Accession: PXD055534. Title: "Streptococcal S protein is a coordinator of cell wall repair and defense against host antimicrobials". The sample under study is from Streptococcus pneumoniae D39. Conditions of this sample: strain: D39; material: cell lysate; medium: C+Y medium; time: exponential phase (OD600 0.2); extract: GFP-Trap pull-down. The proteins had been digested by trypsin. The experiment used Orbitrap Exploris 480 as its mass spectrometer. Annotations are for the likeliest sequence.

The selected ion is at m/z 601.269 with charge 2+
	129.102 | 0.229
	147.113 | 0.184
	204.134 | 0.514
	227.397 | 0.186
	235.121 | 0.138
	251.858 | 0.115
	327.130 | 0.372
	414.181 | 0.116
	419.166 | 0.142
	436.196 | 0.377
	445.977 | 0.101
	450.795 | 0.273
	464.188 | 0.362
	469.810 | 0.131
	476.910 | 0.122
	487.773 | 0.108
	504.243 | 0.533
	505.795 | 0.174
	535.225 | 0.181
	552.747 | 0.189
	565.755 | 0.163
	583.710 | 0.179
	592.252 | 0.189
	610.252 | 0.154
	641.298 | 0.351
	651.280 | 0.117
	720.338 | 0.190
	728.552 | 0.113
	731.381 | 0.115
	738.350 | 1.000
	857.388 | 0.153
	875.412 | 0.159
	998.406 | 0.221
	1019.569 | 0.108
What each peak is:
  147.113 y1
  204.134 y2
  504.243 y6
  641.298 y7
  738.350 y8
  875.412 y9
  552.747 y11++
  327.130 b3
  464.188 b4
  998.406 b10
  129.102 y1-H2O
  720.338 y8-H2O
  436.196 a4
  235.121 internal HP
  535.225 internal PHGGGE
Best candidate: PNDHPHGGGEGK - secure
PTMs: none | Elemental formula: C49H72N18O18 | Monoisotopic mass: 1200.5272 Da | Intensity explained: 64% | Cleavages seen: 7 of 11 | Protein match: Large ribosomal subunit protein uL2 (rplB, Q04MN3) | Location: 227-238 | Peptide ends: one end was not made by the enzyme